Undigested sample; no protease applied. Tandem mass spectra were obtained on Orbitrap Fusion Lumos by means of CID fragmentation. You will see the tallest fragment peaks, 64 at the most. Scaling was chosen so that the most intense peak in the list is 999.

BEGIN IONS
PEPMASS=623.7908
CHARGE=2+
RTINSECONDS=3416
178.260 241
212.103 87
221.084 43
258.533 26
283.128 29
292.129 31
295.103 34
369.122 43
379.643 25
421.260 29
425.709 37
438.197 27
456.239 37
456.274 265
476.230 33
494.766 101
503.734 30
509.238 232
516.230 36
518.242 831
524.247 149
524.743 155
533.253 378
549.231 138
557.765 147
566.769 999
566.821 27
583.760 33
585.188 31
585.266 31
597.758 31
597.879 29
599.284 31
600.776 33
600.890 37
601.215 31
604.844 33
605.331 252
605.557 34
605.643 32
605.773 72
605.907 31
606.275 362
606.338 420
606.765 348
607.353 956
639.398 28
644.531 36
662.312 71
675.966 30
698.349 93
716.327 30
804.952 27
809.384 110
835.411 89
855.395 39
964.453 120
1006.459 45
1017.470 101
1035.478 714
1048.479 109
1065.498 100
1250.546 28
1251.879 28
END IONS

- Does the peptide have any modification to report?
  No, none to report.

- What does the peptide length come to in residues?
  10 residues long.

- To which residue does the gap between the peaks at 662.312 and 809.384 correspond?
  The two peaks differ by 147.072; this matches phenylalanine (F), residue mass 147.068.

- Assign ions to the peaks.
  y(2) = 283.13, y(4) = 549.23, y(5) = 662.31, y(6) = 809.38, y(8) = 1035.48, y(8)++ = 518.24, y(9)++ = 566.77, b(2) = 212.10, b(4) = 438.20, b(5) = 585.27, b(6) = 698.35, b(7) = 835.41, b(8) = 964.45, b(9) = 1065.50, b(9)++ = 533.25, y(8)-H2O = 1017.47, y(8)-H2O++ = 509.24, y(9)-H2O++ = 557.77, b(3)-NH3 = 292.13, b(9)-NH3 = 1048.48, b(9)-H2O++ = 524.25, b(9)-NH3++ = 524.74

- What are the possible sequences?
  NPPEFLHETY
Confidence: 99%
Other contenders: none close

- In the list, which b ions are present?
  b2, b4, b5, b6, b7, b8 and b9.

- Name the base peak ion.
  m/z 566.769 is assigned as y(9)++, that is, the last 9 residues (PPEFLHETY), charge 2+.

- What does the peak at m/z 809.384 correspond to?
  You are looking at y(6) at m/z 809.384, which corresponds to the last 6 residues (FLHETY), charge 1+.